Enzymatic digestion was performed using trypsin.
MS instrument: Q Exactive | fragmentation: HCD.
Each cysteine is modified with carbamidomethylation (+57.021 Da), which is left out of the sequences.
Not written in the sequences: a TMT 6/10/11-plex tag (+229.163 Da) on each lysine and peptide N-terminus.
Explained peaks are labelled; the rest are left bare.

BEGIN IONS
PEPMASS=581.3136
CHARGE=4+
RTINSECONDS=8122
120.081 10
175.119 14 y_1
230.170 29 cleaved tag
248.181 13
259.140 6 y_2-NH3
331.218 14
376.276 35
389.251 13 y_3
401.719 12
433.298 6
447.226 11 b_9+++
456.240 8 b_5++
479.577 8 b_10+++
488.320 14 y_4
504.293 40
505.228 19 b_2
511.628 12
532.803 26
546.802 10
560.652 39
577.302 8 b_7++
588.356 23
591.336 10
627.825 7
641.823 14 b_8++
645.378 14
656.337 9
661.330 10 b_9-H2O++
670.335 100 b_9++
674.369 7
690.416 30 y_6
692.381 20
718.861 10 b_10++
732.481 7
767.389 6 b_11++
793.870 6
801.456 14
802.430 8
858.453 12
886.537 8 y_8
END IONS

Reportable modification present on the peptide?
No.

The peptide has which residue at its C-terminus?
R, arginine.

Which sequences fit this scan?
CDLHRLEEGPPVTTVLTR
Conf.: secure, 99%